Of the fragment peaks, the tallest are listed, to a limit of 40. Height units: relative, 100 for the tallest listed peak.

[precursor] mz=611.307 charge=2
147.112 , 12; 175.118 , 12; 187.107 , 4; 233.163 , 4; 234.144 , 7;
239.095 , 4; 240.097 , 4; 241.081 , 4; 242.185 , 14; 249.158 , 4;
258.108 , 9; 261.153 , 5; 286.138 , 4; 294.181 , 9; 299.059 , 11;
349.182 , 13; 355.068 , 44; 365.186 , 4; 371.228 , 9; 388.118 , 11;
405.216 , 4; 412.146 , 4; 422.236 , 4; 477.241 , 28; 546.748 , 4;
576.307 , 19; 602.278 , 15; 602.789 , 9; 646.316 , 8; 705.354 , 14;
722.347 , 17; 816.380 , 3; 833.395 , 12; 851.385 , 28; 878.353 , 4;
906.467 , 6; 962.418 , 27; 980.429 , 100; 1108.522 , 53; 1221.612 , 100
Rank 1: LKEEGNEQFK, 99%
Modifications: none
Molecular formula: C53H84N14O19
Calculated mass: 1220.6037 Da
Bond coverage: 7 of 9
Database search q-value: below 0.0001
Protein: Tetratricopeptide repeat protein 1 (TTC1, Q99614)
Protein positions: 119-128
Protein's organism: Homo sapiens
Peak assignments: 147.112 is y1+ | 240.097 is internal EQ-H2O | 242.185 is b2+ | 258.108 is internal EQ | 294.181 is y2+ | 371.228 is b3+ | 405.216 is y3-NH3+ | 422.236 is y3+ | 602.789 is p-NH3++ | 722.347 is y6+ | 851.385 is y7+ | 962.418 is y8-H2O+ | 980.429 is y8+ | 1108.522 is y9+ | 1221.612 is p+

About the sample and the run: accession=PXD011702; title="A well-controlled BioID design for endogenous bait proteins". Organism(s): Homo sapiens. Sample details: strain: HCT116; material: cells; treatment: doxorubicin and biotin; dose: doxorubicin 1 µM; biotin 50 µM; time: 24 h; medium: McCoy's 5A with dialyzed FBS; extract: streptavidin enrichment of biotinylated proteins. Enzymatic digestion was performed using trypsin. Run on Q Exactive. Processing: isotope clusters collapsed and converted to charge 1; other peaks left as measured.